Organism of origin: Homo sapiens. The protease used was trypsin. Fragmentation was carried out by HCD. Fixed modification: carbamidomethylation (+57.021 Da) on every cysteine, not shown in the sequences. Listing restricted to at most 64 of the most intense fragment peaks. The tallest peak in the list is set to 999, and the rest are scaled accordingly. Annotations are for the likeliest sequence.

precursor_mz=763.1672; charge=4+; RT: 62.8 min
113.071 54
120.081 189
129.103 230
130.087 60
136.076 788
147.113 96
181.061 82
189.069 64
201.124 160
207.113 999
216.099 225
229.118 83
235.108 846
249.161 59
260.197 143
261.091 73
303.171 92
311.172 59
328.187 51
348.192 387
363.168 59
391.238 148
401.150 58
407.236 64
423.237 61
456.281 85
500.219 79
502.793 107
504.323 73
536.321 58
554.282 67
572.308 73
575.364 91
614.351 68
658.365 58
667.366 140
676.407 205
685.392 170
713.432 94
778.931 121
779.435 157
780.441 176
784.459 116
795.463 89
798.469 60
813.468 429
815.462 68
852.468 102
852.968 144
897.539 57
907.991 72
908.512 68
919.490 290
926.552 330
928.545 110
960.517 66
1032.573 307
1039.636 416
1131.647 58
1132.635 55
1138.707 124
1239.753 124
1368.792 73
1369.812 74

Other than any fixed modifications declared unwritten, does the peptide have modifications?
No modification to report.

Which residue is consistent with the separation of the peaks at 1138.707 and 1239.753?
The step is 101.046; threonine (T) has residue mass 101.048 and matches it.

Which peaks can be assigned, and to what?
y1 = 147.113 | y2 = 260.197 | y3 = 391.238 | y4 = 504.323 | y5 = 575.364 | y6 = 676.407 | y7 = 813.468 | y7++ = 407.236 | y8 = 926.552 | y9 = 1039.636 | y10 = 1138.707 | y11 = 1239.753 | y12 = 1368.792 | y14++ = 778.931 | y15++ = 852.468 | b2 = 235.108 | b3 = 348.192 | b9 = 919.490 | b10 = 1032.573 | b11 = 1131.647 | y1-H2O = 129.103 | y1-NH3 = 130.087 | y7-H2O = 795.463 | y16-NH3++ = 907.991 | a2 = 207.113 | int(GM) = 189.069 | int(SI) = 201.124 | int(SQ) = 216.099 | int(DI) = 229.118 | int(ME) = 261.091 | int(DIV) = 328.187 | int(SQF) = 363.168 | int(LHTA) = 423.237 | int(KDIV) = 456.281 | F immonium = 120.081 | Y immonium = 136.076 | y14++ isotope = 779.435 | y15++ isotope = 852.968

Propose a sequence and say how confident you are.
{"AYLAGSIKDIVSQFGMETVILHTALMLK": "near certain"}